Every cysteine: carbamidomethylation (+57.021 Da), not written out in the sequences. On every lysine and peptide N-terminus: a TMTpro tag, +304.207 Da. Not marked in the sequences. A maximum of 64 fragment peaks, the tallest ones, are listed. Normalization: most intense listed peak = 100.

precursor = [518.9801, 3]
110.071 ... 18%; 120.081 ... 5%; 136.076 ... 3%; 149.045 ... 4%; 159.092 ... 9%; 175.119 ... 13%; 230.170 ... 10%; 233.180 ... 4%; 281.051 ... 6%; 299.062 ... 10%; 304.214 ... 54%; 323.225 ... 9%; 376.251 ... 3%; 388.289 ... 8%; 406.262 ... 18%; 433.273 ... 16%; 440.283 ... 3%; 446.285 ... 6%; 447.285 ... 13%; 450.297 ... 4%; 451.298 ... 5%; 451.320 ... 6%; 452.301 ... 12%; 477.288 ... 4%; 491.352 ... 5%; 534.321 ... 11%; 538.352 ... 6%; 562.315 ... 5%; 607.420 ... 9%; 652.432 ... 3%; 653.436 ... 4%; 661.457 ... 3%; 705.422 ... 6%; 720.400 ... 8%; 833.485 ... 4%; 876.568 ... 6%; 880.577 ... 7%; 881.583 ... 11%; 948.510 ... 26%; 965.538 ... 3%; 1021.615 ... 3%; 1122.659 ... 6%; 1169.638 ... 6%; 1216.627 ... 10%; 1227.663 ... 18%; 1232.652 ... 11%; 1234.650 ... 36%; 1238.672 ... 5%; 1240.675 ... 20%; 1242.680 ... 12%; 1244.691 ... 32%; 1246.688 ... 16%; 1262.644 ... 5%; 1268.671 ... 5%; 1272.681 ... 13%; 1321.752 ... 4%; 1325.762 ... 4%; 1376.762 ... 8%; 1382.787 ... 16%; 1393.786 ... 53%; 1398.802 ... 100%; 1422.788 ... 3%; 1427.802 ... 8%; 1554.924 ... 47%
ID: QTWIDKR (near certain)
Modifications: only the fixed ones
Calculated monoisotopic mass: 1553.9175 Da
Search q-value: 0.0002
Protein match: Gamma-aminobutyric acid receptor subunit alpha-4 (Gabra4, P28471)
Location: 101-107
Taxon: Rattus norvegicus
Precursor neutral mass: 1553.918 Da
Peaks accounted for: 304.214 y2(2+), 1554.924 precursor, 948.510 b5, 433.273 b1, 175.119 y1, 534.321 b2, 607.420 y2, 159.092 imm. W, 720.400 b3, 1122.659 y6, 705.422 y3-NH3, 833.485 b4, 1021.615 y5

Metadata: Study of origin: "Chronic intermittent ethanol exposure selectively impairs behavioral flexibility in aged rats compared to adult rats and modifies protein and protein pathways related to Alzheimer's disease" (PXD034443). Sample from Rattus norvegicus. Experimental condition: material: hippocampus; time: young adult (8 weeks old at start); tmt mix: ethanol gavage and water gavage rats; fraction: 12. The digesting enzyme was trypsin. Instrument: Q Exactive HF.